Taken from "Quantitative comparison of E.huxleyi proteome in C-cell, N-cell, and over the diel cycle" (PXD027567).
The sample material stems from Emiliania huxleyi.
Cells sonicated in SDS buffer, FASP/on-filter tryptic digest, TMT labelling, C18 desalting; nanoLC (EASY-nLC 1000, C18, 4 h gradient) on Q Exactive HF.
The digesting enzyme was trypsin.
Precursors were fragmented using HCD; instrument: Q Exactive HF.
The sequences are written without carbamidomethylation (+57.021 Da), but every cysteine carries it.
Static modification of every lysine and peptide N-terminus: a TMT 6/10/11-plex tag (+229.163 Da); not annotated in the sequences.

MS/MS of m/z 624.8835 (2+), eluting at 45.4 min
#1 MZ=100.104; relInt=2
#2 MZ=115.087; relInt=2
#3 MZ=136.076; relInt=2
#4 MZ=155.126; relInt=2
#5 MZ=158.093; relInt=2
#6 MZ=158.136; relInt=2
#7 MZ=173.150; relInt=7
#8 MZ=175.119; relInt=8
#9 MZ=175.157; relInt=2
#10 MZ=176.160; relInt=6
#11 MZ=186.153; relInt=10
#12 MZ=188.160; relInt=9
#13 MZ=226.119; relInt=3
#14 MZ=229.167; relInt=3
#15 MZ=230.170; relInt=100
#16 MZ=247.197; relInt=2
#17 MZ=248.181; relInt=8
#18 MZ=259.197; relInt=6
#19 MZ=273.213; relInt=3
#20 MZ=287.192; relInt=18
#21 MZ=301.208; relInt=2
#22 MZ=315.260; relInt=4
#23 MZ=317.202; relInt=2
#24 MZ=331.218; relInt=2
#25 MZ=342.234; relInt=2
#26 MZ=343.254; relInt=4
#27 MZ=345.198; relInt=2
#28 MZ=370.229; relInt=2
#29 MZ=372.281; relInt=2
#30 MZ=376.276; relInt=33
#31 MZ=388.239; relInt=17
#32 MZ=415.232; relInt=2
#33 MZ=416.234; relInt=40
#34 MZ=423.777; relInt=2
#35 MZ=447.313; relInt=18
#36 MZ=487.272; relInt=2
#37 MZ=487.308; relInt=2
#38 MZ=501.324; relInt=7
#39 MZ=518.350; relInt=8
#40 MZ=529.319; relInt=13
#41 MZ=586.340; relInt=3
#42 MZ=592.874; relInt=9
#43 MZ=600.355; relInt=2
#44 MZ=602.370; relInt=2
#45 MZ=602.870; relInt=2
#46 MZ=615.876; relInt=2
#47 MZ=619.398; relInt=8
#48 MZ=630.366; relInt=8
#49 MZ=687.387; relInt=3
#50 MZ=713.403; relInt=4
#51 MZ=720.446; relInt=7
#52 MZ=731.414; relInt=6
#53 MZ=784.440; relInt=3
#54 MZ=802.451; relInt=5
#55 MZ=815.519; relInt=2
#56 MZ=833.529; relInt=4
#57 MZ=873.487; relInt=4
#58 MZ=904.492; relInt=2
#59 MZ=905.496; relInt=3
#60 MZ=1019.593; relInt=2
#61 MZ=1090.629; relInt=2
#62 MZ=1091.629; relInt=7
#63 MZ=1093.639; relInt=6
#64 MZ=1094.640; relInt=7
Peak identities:
| m/z | ion |
|---|---|
| 376.276 | y1 +K |
| 447.313 | y2 +A |
| 518.350 | y3 +A |
| 619.398 | y4 +T |
| 720.446 | y5 +T |
| 833.529 | y6 +I |
| 287.192 | b1 +G |
| 416.234 | b2 +E |
| 529.319 | b3 +I |
| 630.366 | b4 +T |
| 731.414 | b5 +T |
| 802.451 | b6 +A |
| 873.487 | b7 +A |
| 602.370 | y4-NH3 |
| 815.519 | y6-H2O |
| 713.403 | b5-H2O |
| 784.440 | b6-H2O |
| 259.197 | a1 |
| 388.239 | a2 |
| 501.324 | a3 |
| 615.876 | p-H2O++ |
| 230.170 | intact tag |
Top hit: GEITTAAK (prob. 0.99)
Elemental formula: C49[13C]8H99N11[15N]2O17 | Theoretical neutral mass: 1247.7491 Da | Precursor mass error: +2.7 ppm | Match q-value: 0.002